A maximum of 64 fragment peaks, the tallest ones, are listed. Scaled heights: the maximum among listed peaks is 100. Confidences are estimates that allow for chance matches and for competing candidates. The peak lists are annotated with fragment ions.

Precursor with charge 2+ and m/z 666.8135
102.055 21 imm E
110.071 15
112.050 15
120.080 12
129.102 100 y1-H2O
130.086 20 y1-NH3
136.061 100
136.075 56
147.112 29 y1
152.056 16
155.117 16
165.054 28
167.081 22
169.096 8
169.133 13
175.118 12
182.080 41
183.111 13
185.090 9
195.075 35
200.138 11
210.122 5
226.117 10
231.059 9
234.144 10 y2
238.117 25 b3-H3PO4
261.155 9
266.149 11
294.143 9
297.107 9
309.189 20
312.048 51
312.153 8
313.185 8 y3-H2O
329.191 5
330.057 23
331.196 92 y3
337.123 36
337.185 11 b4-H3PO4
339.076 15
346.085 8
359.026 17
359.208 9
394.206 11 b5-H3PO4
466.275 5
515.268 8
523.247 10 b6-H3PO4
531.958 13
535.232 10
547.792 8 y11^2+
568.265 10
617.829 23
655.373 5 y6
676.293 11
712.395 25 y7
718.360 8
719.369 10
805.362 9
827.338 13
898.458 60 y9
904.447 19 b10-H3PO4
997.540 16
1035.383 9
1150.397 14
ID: AS(ph)PVGEGPQVPSK
Certainty: secure, 99%
Modified residues: phosphorylation on S2 | Formula: C54H90N15O22P | Precursor error: +0.2 ppm | Taxon: Rattus norvegicus | Precursor neutral mass: 1331.612 Da | Order not fixed by the main ion series: A1-S2, P3-V4, G5-E6, P8-V10

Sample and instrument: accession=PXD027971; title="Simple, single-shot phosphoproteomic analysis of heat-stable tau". Organisms in this study: Macaca mulatta and Rattus norvegicus. The proteins had been digested by trypsin. The instrument was Q Exactive.